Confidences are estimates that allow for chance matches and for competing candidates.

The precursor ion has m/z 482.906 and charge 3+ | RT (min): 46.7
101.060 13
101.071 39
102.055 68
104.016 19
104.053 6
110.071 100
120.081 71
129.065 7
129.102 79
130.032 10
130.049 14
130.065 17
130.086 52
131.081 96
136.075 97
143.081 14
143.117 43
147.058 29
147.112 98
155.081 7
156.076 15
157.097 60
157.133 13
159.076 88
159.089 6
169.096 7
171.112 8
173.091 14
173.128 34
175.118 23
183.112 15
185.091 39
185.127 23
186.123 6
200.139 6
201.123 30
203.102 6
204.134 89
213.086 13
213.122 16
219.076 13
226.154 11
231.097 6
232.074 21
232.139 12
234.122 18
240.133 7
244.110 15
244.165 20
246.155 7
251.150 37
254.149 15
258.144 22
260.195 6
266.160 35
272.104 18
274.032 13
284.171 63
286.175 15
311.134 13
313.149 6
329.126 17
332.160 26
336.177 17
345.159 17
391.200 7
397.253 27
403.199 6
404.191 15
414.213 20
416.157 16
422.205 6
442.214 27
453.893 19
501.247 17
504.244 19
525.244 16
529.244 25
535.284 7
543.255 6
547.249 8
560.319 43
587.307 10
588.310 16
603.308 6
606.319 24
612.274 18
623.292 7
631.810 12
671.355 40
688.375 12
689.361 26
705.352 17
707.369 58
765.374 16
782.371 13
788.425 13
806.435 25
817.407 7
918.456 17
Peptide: SPC(pam)GLTEQYLHK (99%)
Mods: propionamide on C3
Bond coverage: 10 of 11
Protein match: Microtubule-associated protein 1A (MAP1A, P78559)
Location: 1172-1183
Measured neutral mass: 1445.696 Da
Interpreted peaks: 101.071: immonium Q, 102.055: immonium E, 110.071: immonium H, 129.102: y1-H2O, 130.086: y1-NH3, 136.075: immonium Y, 147.112: y1, 157.097: a2, 185.091: b2, 266.160: y2-H2O, 284.171: y2, 329.126: PC(pam)G internal, 336.177: y5-NH3++, 345.159: C(pam)GL internal, 397.253: y3, 414.213: YLH internal, 416.157: b4, 453.893: y11+++, 501.247: a5, 529.244: b5, 543.255: PC(pam)GLT internal, 560.319: y4, 612.274: b6-H2O, 623.292: y10-NH3++, 631.810: y10++, 671.355: y5-NH3, 688.375: y5, 817.407: y6, 918.456: y7

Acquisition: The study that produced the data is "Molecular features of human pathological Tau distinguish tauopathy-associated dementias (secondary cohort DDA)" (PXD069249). The specimen is from Homo sapiens. Experimental condition: material: brain tissue, Brodmann area 39; extract: sarkosyl-insoluble fraction; clinical group: progressive supranuclear palsy. Protein cleavage by trypsin. Acquisition details: instrument Q Exactive HF, fragmentation HCD.